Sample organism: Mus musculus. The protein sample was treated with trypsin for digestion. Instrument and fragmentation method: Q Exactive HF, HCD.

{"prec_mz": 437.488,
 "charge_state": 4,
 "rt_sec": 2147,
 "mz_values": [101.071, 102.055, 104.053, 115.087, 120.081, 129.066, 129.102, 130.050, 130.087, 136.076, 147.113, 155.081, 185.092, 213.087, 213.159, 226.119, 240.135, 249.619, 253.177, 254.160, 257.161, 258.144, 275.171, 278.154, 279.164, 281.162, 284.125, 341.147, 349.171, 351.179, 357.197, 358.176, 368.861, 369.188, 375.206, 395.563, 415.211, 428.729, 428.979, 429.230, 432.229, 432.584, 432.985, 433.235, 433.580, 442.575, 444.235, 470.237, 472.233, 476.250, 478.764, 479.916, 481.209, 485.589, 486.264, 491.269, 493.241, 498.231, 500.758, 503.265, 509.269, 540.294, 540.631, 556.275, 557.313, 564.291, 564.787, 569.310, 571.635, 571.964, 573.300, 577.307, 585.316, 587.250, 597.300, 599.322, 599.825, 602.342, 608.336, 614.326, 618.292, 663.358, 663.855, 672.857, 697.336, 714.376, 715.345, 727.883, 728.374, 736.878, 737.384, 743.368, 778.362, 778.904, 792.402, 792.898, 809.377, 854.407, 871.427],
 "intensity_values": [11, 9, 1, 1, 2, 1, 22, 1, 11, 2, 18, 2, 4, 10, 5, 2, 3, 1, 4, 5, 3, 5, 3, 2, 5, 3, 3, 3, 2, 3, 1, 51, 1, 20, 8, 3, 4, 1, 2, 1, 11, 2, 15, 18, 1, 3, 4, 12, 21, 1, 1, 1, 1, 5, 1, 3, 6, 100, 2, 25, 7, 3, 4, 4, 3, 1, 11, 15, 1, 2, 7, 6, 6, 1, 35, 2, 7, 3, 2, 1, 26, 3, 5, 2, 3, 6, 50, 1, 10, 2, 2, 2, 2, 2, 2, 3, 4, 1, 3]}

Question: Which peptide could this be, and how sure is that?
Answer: QFRGLQSRIEQEQK, probability 0.99

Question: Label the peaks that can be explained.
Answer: a1 = 101.07; imm(E) = 102.06; imm(F) = 120.08; y1-H2O = 129.10; y1-NH3 = 130.09; y1 = 147.11; y2-H2O = 257.16; y2-NH3 = 258.14; y2 = 275.17; b3-NH3 = 415.21; precursor-H2O^4+ = 432.99; precursor-NH3^4+ = 433.24; b4-NH3 = 472.23; int. SRIE = 486.26; y12^3+ = 491.27; y8-NH3^2+ = 500.76; y8^2+ = 509.27; y13^3+ = 540.29; y13^3+ M+1 = 540.63; y9-H2O^2+ = 564.29; y9-NH3^2+ = 564.79; y9^2+ = 573.30; b5-NH3 = 585.32; b10-H2O^2+ = 599.32; b10-NH3^2+ = 599.83; b5 = 602.34; b10^2+ = 608.34; b11-H2O^2+ = 663.36; b11-NH3^2+ = 663.86; b12-H2O^2+ = 727.88; b12-NH3^2+ = 728.37; b12^2+ = 736.88; b12^2+ M+1 = 737.38; b13-NH3^2+ = 792.40; b13-NH3^2+ M+1 = 792.90

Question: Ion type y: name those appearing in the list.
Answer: y1, y2, y8, y9, y12 and y13.

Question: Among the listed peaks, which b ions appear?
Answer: b5, b10 and b12.

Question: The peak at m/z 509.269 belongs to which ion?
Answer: The ion y8^2+ accounts for m/z 509.269: the last 8 residues (SRIEQEQK), charge 2+.

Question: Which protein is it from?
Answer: Plasma membrane calcium-transporting ATPase 2 (Atp2b2, Q9R0K7), residues 178 to 191; number of other genes with the same peptide: 2.